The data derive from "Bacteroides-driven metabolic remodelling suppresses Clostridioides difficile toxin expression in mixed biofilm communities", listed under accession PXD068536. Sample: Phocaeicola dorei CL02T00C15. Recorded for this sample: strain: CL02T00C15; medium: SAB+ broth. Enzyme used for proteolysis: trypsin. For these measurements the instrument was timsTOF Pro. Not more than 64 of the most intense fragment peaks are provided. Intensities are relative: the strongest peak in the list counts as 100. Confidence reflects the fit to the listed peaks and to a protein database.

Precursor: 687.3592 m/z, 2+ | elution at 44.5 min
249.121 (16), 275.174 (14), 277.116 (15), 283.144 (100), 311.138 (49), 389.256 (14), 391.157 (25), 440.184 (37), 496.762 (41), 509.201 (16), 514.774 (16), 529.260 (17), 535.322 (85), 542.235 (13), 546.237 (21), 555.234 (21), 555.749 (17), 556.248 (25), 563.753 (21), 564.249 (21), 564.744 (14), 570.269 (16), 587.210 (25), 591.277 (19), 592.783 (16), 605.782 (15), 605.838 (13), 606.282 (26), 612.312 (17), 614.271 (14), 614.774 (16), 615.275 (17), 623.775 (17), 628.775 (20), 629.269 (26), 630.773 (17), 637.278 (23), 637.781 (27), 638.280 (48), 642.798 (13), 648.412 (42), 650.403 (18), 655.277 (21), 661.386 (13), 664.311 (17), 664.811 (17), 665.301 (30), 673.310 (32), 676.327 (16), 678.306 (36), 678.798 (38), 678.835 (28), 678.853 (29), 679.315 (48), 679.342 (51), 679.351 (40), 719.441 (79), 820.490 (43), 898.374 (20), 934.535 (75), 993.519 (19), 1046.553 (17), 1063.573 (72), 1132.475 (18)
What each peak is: y2 at 275.174; a2 at 283.144; b2 at 311.138; b3 at 440.184; y4 at 535.322; y10++ at 605.838; y5 at 648.412; b5 at 655.277; p-NH3++ at 678.853; p-NH3++ isotope at 679.351; y6 at 719.441; y7 at 820.490; y8 at 934.535; y9-NH3 at 1046.553; y9 at 1063.573
Interpretation: YFENTAIFIQK - 0.99
PTMs: none | Molecular formula: C66H96N14O18 | Calculated mass: 1372.7027 Da | Precursor error: +0.8 ppm | Intensity explained: 40% | Bonds covered: 8 of 10 | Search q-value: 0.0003 | Stretches of unproven order: F8-I9, Q10-K11